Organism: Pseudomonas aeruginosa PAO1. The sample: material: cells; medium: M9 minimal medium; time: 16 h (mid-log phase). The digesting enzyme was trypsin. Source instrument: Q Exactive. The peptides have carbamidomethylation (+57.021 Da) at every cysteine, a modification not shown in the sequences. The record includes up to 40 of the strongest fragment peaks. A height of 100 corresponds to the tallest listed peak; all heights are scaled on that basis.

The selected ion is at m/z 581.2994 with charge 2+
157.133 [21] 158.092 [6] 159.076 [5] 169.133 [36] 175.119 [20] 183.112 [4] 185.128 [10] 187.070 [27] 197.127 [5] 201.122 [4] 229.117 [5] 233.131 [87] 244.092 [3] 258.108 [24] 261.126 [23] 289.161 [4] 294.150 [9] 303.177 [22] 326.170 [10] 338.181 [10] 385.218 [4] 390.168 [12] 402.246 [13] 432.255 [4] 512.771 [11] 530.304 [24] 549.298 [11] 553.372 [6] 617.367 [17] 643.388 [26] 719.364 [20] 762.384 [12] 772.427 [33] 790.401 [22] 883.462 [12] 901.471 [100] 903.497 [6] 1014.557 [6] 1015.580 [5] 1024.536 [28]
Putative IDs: {"M[Oxidation]IEELQVGAR": 0.99}
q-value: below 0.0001; Neutral mass: 1160.584 Da
Fragment ions:
157.133 [21](unknown) 158.092 [6](y1-NH3+) 159.076 [5](unknown) 169.133 [36](unknown) 175.119 [20](y1+) 183.112 [4](unknown) 185.128 [10](unknown) 187.070 [27](unknown) 197.127 [5](b2-CH4SO+) 201.122 [4](unknown) 229.117 [5](unknown) 233.131 [87](a2+) 244.092 [3](unknown) 258.108 [24](unknown) 261.126 [23](b2+) 289.161 [4](unknown) 294.150 [9](unknown) 303.177 [22](y3+) 326.170 [10](b3-CH4SO+) 338.181 [10](unknown) 385.218 [4](y4-NH3+) 390.168 [12](b3+) 402.246 [13](y4+) 432.255 [4](unknown) 512.771 [11](unknown) 530.304 [24](y5+) 549.298 [11](p-CH4SO++) 553.372 [6](unknown) 617.367 [17](unknown) 643.388 [26](y6+) 719.364 [20](unknown) 762.384 [12](unknown) 772.427 [33](y7+) 790.401 [22](unknown) 883.462 [12](y8-H2O+) 901.471 [100](y8+) 903.497 [6](unknown) 1014.557 [6](y9+) 1015.580 [5](unknown) 1024.536 [28](unknown)